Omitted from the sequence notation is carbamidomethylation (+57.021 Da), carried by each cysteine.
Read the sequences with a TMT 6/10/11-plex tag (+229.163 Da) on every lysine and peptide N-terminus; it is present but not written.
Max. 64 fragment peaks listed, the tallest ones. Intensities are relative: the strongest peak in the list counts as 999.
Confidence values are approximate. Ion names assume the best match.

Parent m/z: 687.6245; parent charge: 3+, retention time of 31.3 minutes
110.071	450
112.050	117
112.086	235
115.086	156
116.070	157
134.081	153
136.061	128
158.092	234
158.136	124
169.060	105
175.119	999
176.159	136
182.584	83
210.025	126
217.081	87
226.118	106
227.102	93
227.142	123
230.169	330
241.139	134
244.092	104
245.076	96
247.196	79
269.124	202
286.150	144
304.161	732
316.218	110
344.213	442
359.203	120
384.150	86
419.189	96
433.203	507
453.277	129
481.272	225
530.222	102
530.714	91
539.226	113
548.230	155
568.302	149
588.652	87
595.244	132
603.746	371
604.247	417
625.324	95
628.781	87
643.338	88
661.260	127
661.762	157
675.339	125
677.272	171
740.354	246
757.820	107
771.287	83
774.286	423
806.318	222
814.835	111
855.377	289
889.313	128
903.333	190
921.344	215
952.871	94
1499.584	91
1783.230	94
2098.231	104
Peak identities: 175.119: y1 +R | 304.161: y2 +E | 433.203: y3 +E | 548.230: y4 +D | 677.272: y5 +E | 806.318: y6 +E | 921.344: y7 +D | 539.226: y8++ +R | 603.746: y9++ +E | 661.260: y10++ +D | 344.213: b1 +N | 481.272: b2 +H | 241.139: b2++ | 568.302: b3 +S | 625.324: b4 +G | 740.354: b5 +N[Deamidated] | 855.377: b6 +D | 814.835: b12++ | 158.092: y1-NH3 | 286.150: y2-H2O | 530.222: y4-H2O | 903.333: y7-H2O | 530.714: y8-NH3++ | 419.189: b6-H2O++ | 316.218: a1 | 453.277: a2 | 217.081: int DE-CO | 245.076: int DE | 110.071: H immonium | 112.086: R-NH3 immonium | 230.169: tag ion | 604.247: y9++ isotope | 661.762: y10++ isotope
Candidates:
1) NHSGN[Deamidated]DERDEEDEER, almost certain
Calculated mass: 2059.8518 Da | Error: -0.1 ppm | Protein: PHD finger protein 6 (PHF6, Q8IWS0) | Observed mass: 2059.852 Da

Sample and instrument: The sample is from Homo sapiens. The sample: strain: MIA PaCa-2; material: cells. Cleaved with trypsin. Which instrument? Q Exactive.